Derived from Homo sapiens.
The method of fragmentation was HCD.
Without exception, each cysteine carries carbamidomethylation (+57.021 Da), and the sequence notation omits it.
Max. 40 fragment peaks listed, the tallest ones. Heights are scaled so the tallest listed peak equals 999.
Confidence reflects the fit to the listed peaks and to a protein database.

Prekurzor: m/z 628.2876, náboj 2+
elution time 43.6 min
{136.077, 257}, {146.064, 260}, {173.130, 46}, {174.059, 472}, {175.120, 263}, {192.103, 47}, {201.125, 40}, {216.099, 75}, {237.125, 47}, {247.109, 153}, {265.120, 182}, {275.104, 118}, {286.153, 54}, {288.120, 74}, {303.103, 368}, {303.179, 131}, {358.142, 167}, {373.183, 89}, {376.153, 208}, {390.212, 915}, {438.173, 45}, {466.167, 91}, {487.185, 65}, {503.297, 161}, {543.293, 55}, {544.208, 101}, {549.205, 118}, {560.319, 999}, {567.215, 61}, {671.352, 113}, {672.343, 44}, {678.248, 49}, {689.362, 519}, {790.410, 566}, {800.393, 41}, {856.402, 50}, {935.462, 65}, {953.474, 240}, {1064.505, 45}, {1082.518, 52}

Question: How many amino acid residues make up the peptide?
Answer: Peptide length = 10 residues.

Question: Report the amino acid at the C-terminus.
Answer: Arginine, R.

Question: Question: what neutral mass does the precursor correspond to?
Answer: 1254.561 Da; that is (m/z − 1.00728) times 2.

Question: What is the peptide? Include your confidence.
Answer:
#1 (ac)-MEYTEGISQR	0.99

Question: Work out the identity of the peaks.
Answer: 136.077: Y immonium, 146.064: a1, 173.130: internal IS-CO, 174.059: b1, 175.120: y1, 201.125: internal IS, 216.099: internal SQ, 237.125: internal YT-CO, 247.109: internal YT-H2O, 265.120: internal YT, 275.104: a2, 286.153: y2-NH3, 288.120: internal TEG, 303.103: b2, 303.179: y2, 373.183: y3-NH3, 390.212: y3, 438.173: a3, 466.167: b3, 503.297: y4, 543.293: y5-NH3, 549.205: b4-H2O, 560.319: y5, 567.215: b4, 671.352: y6-H2O, 678.248: b5-H2O, 689.362: y6, 790.410: y7, 935.462: y8-H2O, 953.474: y8, 1064.505: y9-H2O, 1082.518: y9

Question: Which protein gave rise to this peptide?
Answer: Mitochondrial fission factor (MFF, Q9GZY8), residues 37 to 46.